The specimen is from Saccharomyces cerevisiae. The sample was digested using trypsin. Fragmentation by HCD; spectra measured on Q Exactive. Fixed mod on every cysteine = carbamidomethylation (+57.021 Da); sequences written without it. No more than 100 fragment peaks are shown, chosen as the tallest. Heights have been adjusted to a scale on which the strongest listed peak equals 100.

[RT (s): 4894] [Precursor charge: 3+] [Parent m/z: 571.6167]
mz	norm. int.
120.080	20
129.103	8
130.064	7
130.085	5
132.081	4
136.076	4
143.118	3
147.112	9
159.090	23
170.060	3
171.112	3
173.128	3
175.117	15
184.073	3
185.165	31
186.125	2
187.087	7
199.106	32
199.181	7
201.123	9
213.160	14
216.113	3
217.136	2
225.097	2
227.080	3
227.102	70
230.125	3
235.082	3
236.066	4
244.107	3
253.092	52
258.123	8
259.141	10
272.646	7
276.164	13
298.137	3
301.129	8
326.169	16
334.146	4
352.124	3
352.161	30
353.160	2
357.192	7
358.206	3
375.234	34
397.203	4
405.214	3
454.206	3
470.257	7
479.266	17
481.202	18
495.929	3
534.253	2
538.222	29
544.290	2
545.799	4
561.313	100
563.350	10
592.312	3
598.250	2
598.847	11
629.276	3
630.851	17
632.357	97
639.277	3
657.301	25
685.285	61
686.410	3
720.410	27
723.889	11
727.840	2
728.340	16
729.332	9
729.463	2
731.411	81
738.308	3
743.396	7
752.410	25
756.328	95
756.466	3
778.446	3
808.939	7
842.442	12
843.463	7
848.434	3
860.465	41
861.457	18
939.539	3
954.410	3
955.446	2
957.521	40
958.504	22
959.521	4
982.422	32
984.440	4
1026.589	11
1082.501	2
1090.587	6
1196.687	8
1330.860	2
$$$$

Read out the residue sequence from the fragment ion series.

Precursor at m/z 571.6167 and 3+, hence neutral mass 1711.828 Da.

y ladder, starting at 19.018 for water plus a proton, read from the C-terminus:
y1 175.117: +156.099 = R
y2 276.164: +101.047 = T
y3 375.234: +99.070 = V
y4 561.313: +186.079 = W
y5 632.357: +71.044 = A
y6 731.411: +99.054 = V
y7 860.465: +129.054 = E
y8 957.521: +97.056 = P
What is left from the last y ion to MH+: 755.31 = a gap, not read here

b-ion series, N-terminus onward, starting at 1.007 (a proton):
b2 253.092: +252.085 = a gap that may be D + H (this step gives no order)
b3 352.161: +99.069 = V
b4 481.202: +129.041 = E
b5 538.222: +57.020 = G
b6 685.285: +147.063 = F
b7 756.328: +71.043 = A
b9 982.422: +226.094 = a gap that may be E + P (this step gives no order)

These steps get as far as <252.085>VEGFAPEVAWVTR, leaving the gaps open.

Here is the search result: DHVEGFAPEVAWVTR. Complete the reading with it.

DH accounts for the 252.085 gap (calc. 252.086).
Calculated mass 1711.832 Da; observed 1711.828 Da.

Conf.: near certain, 99%
Annotated peaks: 561.313: y4; 632.357: y5; 756.328: b7; 731.411: y6; 227.102: internal PE; 685.285: b6; 253.092: b2; 860.465: y7; 957.521: y8; 375.234: y3; 199.106: internal PE-CO; 982.422: b9; 352.161: b3; 538.222: b5; 657.301: a6; 159.090: imm W; 120.080: imm F; 481.202: b4; 479.266: y8 2+; 326.169: internal PEV; 175.117: y1; 276.164: y2; 842.442: y7-H2O; 259.141: y2-NH3; 201.123: internal VT; 258.123: internal AW; 357.192: internal VAW; 272.646: y4-NH3 2+; 470.257: y8-H2O 2+; 397.203: internal APEV; 334.146: b3-H2O; 173.128: internal VT-CO; 738.308: b7-H2O; 358.206: y3-NH3; 235.082: b2-H2O; 298.137: internal APE; 171.112: internal VA; 143.118: internal VA-CO; 225.097: a2; 544.290: y4-NH3